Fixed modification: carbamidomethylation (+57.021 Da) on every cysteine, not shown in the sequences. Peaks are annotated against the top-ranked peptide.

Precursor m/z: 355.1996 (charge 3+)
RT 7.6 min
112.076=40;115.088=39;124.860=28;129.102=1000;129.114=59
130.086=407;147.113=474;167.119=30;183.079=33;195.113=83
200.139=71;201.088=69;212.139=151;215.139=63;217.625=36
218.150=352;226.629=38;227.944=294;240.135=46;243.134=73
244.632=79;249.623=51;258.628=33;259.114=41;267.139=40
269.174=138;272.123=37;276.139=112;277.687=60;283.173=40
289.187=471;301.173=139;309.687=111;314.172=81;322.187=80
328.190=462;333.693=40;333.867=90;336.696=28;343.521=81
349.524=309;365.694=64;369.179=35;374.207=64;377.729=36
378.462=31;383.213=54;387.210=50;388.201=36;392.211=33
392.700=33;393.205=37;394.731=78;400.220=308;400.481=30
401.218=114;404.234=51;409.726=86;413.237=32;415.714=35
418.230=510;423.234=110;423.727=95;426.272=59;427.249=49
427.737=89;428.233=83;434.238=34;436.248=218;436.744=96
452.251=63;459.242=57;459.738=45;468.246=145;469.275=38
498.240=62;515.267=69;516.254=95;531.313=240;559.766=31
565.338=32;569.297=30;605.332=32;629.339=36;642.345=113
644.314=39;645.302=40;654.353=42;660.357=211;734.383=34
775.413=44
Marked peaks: y_1-H2O = 129.102 | y_4 = 418.230 | y_1 = 147.113 | y_3 = 289.187 | y_1-NH3 = 130.086 | y_2 = 218.150 | precursor-NH3^3+ = 349.524 | y_4-H2O = 400.220 | y_5 = 531.313 | y_8-CH4SO^2+ = 436.248 | y_6 = 660.357 | b_2-CH4SO = 212.139 | y_8^2+ = 468.246 | y_6-H2O = 642.345 | b_2 = 276.139 | b_4-NH3 = 516.254 | b_7^2+ = 423.727 | precursor-CH4SO^3+ = 333.867 | internal LEA = 314.172 | y_7^2+ = 394.731 | internal EL = 243.134 | y_2-H2O = 200.139 | b_4-H2O = 515.267 | internal EA = 201.088 | internal EL-CO = 215.139 | b_8^2+ = 459.242 | b_3 = 404.234 | b_3-NH3 = 387.210 | y_8-NH3^2+ = 459.738 | b_6 = 775.413 | b_2-NH3 = 259.114 | b_4^2+ = 267.139 | b_4-CH4SO = 469.275 | internal EAA = 272.123 | b_6^2+ = 388.201 | b_5-NH3 = 629.339 | b_4-NH3^2+ = 258.628
Best hit: KM[Oxidation]KELEAAK
Confidence in the match: very high, 99%
Alternative assignments: nothing close
Formula: C45H82N12O15S
Monoisotopic mass: 1062.5743 Da
Error: +2.5 ppm
Share of listed intensity explained: 63%
Bond coverage: 8 of 8
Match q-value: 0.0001
Measured neutral mass: 1062.577 Da
Stretches of unproven order: none

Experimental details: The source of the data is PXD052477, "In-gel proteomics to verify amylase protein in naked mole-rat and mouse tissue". The study's record names Mus musculus and Heterocephalus glaber. Experimental condition: extract: in-gel tryptic digest. Digestion of the proteins employed trypsin. The mass spectrometer used was Orbitrap Exploris 480, with HCD as the fragmentation method.